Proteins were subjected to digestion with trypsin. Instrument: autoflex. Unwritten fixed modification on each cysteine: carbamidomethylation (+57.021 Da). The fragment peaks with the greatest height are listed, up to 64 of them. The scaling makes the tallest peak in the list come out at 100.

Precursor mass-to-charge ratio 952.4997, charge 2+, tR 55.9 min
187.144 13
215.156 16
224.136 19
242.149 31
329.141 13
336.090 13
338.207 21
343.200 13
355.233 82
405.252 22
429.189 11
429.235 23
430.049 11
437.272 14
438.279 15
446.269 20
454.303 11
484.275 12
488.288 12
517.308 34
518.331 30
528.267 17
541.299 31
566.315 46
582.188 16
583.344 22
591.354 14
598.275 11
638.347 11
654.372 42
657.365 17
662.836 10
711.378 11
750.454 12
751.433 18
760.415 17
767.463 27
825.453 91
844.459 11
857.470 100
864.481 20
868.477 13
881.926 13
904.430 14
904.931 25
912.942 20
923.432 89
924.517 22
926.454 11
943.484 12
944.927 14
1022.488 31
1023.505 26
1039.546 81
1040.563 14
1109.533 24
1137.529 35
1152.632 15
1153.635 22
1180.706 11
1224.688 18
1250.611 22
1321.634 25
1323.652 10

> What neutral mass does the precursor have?
Neutral mass: 1902.985 Da; formula: (m/z − 1.00728) × 2.

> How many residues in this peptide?
The peptide has 18 residues.

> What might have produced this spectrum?
QLLVEAIDVPAGT(ph)ATLGR
ID confidence: 98%

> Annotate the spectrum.
446.269 [y4], 517.308 [y5 +A], 923.432 [y9], 1137.529 [y11 +DV], 1250.611 [y12 +I], 242.149 [b2 +QL], 355.233 [b3 +L], 454.303 [b4 +V], 583.344 [b5 +E], 767.463 [b7 +AI], 657.365 [y7-H3PO4], 825.453 [y9-H3PO4], 924.517 [y10-H3PO4], 1039.546 [y11-H3PO4], 1152.632 [y12-H3PO4], 224.136 [b2-H2O], 338.207 [b3-NH3], 437.272 [b4-NH3], 566.315 [b5-NH3], 864.481 [b8-H2O], 943.484 [p-H2O++]

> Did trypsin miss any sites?
No missed sites.

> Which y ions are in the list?
y4, y5, y9, y11 and y12.

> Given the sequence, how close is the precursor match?
We calculate m/z 952.4981, so the error is +1.7 ppm.

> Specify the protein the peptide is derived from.
Integrin beta-4 (ITGB4, P16144), residues 959 to 976.